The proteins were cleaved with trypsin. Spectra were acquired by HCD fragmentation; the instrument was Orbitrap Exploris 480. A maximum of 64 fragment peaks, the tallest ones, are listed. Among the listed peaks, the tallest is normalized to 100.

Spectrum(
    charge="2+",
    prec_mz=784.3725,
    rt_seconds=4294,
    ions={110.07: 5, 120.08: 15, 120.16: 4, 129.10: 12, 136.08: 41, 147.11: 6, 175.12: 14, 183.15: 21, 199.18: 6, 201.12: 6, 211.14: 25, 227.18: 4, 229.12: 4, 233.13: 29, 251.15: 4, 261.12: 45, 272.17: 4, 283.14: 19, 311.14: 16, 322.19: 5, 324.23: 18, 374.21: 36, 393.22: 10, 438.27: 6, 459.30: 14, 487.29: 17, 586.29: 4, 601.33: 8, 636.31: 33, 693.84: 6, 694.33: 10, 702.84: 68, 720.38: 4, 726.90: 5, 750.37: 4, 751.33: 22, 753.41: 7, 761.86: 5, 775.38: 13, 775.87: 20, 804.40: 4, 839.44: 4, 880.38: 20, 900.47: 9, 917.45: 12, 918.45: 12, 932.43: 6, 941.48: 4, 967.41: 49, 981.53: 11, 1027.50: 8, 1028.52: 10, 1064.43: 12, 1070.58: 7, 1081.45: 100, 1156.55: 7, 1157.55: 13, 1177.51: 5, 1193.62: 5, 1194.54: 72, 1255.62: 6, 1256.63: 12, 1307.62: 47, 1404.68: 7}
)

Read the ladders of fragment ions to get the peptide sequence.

The precursor is at m/z 784.3725, its charge is 2+, and its neutral mass is 1566.730 Da.

Take water plus a proton (19.018) as the start and read the y series from the C-terminus:
y1 175.12: +156.10 = R
y2 322.19: +147.07 = F
y3 393.22: +71.03 = A
y ion 636.31: +243.09 = a gap that fits D + Q, or E + N, or G + W (order open)
y ion 751.33: +115.02 = D
y ion 880.38: +129.05 = E
y ion 967.41: +87.03 = S
y ion 1081.45: +114.04 = N
y ion 1194.54: +113.09 = L/I
y ion 1307.62: +113.08 = L/I
y ion 1404.68: +97.06 = P
Step from the last y ion to MH+: 163.06 = Y

b ions: N-terminus first, starting mass one proton (1.007):
b2 261.12: +260.11 = a gap that fits L/I + M(+15.99), or P + Y (order open)
b3 374.21: +113.09 = L/I
b4 487.29: +113.08 = L/I
b5 601.33: +114.04 = N
b ion 932.43: +331.10 = a gap of unknown composition

That gives YPLLNSED<243.09>AFR; these steps do not settle the rest. Mass does not tell L from I, so L stands for either.

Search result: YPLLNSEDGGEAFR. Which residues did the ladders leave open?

Gap 243.09 -> GGE (243.086)
The whole peptide comes to 1566.731 Da, against 1566.730 measured.

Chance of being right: 0.99
Marked peaks: 120.08 F immonium, 136.08 Y immonium, 175.12 y(1), 183.15 int. PL-CO, 199.18 int. LL-CO, 211.14 int. PL, 227.18 int. LL, 233.13 a(2), 261.12 b(2), 322.19 y(2), 324.23 int. PLL, 374.21 b(3), 393.22 y(3), 438.27 int. PLLN, 459.30 a(4), 487.29 b(4), 601.33 b(5), 636.31 y(6), 693.84 y(13)-H2O^2, 694.33 y(13)-NH3^2, 702.84 y(13)^2, 751.33 y(7), 880.38 y(8), 932.43 b(8), 967.41 y(9), 1064.43 y(10)-NH3, 1081.45 y(10), 1177.51 y(11)-NH3, 1194.54 y(11), 1307.62 y(12), 1404.68 y(13)